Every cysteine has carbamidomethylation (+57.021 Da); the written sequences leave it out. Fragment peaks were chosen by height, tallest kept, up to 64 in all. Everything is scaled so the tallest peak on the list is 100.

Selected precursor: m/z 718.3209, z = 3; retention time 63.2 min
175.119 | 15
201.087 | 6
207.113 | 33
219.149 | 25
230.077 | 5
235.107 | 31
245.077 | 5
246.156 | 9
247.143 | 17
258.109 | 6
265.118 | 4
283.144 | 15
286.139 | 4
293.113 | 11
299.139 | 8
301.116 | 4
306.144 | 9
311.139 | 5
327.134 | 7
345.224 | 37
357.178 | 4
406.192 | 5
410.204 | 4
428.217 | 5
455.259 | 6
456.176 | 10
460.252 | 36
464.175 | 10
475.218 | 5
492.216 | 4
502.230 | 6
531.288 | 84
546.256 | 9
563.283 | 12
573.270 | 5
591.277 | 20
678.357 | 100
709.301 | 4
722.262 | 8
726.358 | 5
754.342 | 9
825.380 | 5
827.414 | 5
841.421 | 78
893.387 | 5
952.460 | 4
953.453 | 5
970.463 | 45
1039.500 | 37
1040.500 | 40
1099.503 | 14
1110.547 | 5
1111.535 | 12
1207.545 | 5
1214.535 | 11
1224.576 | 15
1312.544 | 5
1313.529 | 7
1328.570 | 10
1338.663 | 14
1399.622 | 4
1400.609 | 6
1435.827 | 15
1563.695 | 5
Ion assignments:
mz,ion
175.119,y1
246.156,y2
345.224,y3
460.252,y4
531.288,y5
678.357,y6
841.421,y7
970.463,y8
1099.503,y9
1214.535,y10
1328.570,y11
1399.622,y12
235.107,b2
306.144,b3
591.277,b6
754.342,b7
825.380,b8
1312.544,b12
952.460,y8-18
573.270,b6-18
207.113,a2
563.283,a6
201.087,AE internal
230.077,ND internal
245.077,DE internal
258.109,AEG internal
265.118,EY-28 internal
283.144,YF-28 internal
286.139,EGV internal
293.113,EY internal
301.116,AND internal
311.139,YF internal
357.178,AEGV internal
464.175,YAND internal
Suggested sequence: AYAEGVYANDEEYFADVAR
Assignment confidence: almost certain
Mods: none; Intensity explained: 68%; Bond coverage: 15 of 18; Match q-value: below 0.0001; Protein: Cobalamin-independent methionine synthase MetE C-terminal/archaeal domain-containing protein (SMACR_00024, A0A8S8ZJT1); Protein positions: 169-187; Organism: Sordaria macrospora

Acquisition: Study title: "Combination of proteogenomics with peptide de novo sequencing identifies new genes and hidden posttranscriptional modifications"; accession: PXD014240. Biological source: Sordaria macrospora. Recorded for this sample: strain: R19027 (wild type); genotype: wild type; genome: PRJNA391581; material: mycelium; time: 7 days; medium: BMM liquid medium; method: trypsin digestion, pH 8. Cleaved with trypsin.